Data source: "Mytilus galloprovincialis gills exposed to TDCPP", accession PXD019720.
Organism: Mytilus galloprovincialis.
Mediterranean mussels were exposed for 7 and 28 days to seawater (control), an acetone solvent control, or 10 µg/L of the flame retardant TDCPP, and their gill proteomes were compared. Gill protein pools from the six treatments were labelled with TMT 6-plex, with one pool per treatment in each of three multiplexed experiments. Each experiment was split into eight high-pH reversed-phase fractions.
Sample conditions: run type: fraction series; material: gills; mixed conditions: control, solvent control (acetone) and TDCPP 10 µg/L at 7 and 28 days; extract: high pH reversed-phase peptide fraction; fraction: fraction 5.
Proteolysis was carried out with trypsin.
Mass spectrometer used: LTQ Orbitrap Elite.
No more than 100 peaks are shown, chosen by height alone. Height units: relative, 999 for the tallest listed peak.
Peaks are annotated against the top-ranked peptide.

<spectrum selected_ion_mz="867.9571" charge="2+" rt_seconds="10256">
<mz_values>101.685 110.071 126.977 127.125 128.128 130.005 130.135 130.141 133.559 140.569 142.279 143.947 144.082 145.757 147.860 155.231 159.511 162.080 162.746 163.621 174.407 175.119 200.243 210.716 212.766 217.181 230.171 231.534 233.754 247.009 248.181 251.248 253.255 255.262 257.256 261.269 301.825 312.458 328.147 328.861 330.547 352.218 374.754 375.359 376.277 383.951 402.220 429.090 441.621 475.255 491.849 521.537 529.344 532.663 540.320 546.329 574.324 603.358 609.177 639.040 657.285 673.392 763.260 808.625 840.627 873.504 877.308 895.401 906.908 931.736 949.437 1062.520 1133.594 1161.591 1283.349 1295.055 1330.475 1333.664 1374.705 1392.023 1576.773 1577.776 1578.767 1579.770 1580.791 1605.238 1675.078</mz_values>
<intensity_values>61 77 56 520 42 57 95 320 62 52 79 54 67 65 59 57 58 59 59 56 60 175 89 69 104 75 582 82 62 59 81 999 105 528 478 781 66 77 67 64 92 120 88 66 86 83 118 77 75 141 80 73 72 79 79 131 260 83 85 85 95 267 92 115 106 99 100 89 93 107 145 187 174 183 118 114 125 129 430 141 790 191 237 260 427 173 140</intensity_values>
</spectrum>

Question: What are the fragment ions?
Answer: 175.12: y(1)+; 949.44: y(8)+; 1062.52: y(9)+; 1161.59: y(10)+; 1374.71: y(12)+; 475.26: b(2)+; 574.32: b(3)+; 673.39: b(4)+; 873.50: b(6)+; 1133.59: b(8)+; 1333.66: b(10)+; 546.33: a(3)+; 230.17: cleaved tag; 127.13: reporter ion; 128.13: reporter ion; 130.14: reporter ion; 130.14: reporter ion

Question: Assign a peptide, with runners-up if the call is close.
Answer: {"[TMT6plex]-MNVVLSEMAEQVR": 0.99}

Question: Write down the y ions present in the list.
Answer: y1, y8, y9, y10 and y12.